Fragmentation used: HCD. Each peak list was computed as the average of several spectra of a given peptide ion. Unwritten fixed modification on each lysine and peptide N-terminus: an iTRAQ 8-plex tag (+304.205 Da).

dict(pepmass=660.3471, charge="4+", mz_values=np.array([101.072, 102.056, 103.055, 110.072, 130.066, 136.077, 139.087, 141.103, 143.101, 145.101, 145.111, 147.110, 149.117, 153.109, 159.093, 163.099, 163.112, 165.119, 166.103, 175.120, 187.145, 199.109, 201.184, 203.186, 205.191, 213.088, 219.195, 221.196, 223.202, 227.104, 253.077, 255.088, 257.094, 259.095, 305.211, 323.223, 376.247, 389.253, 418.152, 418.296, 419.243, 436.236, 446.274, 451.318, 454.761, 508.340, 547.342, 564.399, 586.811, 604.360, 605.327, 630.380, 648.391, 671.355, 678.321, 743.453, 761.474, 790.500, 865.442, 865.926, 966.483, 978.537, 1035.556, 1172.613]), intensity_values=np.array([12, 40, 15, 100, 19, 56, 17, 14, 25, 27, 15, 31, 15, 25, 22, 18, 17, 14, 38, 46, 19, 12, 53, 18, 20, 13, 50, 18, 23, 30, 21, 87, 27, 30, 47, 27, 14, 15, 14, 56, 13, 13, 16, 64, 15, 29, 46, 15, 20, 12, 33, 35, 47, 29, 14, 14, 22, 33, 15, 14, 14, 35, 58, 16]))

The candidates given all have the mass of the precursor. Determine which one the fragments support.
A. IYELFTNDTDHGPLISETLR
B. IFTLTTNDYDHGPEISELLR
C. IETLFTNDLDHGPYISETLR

Best fit: C

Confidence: firm
Ion assignments: 102.056 [imm. E]; 110.072 [imm. H]; 136.077 [imm. Y]; 175.120 [y1]; 305.211 [tag ion]; 389.253 [y3]; 418.296 [b1]; 547.342 [b2]; 586.811 [y10++]; 605.327 [y5]; 630.380 [b3-H2O]; 648.391 [b3]; 761.474 [b4]; 865.926 [y15++]; 978.537 [y8]; 1035.556 [y9]; 1172.613 [y10]